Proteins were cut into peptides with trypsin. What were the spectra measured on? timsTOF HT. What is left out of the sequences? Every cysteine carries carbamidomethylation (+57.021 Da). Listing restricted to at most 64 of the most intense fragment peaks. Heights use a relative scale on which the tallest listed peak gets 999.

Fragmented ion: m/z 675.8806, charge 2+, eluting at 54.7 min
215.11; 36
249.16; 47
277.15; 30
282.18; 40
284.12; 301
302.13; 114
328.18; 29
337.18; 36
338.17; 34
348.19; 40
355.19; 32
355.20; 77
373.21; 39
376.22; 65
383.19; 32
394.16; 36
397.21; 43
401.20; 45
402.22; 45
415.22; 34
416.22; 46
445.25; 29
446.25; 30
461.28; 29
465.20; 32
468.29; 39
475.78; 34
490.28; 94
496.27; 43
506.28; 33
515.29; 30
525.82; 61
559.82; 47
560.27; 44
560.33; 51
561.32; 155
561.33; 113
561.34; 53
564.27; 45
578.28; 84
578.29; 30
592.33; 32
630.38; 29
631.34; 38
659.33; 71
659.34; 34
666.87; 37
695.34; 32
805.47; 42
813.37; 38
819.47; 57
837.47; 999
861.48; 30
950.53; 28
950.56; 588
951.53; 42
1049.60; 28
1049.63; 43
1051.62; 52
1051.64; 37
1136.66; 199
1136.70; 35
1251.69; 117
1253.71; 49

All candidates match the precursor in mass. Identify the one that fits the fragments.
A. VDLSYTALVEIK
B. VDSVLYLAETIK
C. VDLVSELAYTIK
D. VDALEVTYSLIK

Pick B, VDSVLYLAETIK. Matched b and y fragment ions: 5 for A, 11 for B, 4 for C and 2 for D.

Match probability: 99%
Ion assignments:
mz,ion
837.47,y7
950.56,y8
284.12,b3-H2O
1136.66,y10
561.32,y5
1251.69,y11
302.13,b3
490.28,y4
376.22,internal VLY
819.47,y7-H2O
249.16,internal LY-CO
559.82,y10-H2O(2+)
401.20,b4
1049.63,y9
496.27,b5-H2O
348.19,internal YLA
373.21,a4
666.87,precursor-H2O(2+)
475.78,y8(2+)
659.34,b6-H2O
415.22,internal DSVL
383.19,b4-H2O
277.15,internal LY
861.48,b8
461.28,internal LYLA